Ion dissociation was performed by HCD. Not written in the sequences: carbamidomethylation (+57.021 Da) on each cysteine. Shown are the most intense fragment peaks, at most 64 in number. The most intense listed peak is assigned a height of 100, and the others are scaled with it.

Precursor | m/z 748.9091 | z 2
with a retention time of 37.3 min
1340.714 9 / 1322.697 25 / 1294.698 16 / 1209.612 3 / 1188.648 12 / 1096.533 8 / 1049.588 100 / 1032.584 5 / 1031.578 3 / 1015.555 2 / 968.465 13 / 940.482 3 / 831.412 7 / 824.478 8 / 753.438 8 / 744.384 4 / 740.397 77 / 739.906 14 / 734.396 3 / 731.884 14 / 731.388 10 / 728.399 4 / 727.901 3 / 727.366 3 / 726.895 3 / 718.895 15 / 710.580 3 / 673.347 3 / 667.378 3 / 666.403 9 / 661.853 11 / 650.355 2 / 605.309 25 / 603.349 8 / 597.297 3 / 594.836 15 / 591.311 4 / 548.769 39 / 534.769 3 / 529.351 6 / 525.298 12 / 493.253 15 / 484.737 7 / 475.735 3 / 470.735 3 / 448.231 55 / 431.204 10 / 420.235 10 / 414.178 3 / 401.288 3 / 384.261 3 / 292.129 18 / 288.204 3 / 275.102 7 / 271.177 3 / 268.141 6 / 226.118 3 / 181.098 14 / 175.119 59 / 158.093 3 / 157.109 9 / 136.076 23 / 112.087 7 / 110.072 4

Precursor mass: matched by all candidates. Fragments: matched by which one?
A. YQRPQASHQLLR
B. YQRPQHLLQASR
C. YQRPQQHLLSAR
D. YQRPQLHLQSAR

Pick A, YQRPQASHQLLR. b and y ion matches: 24 for A, 11 for B, 11 for C and 11 for D.

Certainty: confident
Fragment ions:
110.072: immonium H
112.087: immonium R-NH3
136.076: immonium Y
157.109: y1-H2O
158.093: y1-NH3
175.119: y1
226.118: internal PQ
271.177: y2-NH3
275.102: b2-NH3
288.204: y2
292.129: b2
384.261: y3-NH3
401.288: y3
420.235: a3
431.204: b3-NH3
448.231: b3
475.735: b8-H2O++
484.737: b8++
525.298: y9++
529.351: y4
548.769: b9++
594.836: y10-NH3++
603.349: y10++
605.309: b10++
661.853: b11++
666.403: y5
667.378: y11++
673.347: b5
739.906: precursor-H2O++
740.397: precursor-NH3++
744.384: b6
753.438: y6
824.478: y7
831.412: b7
940.482: a8
968.465: b8
1031.578: y9-H2O
1049.588: y9
1096.533: b9
1209.612: b10
1294.698: a11
1322.697: b11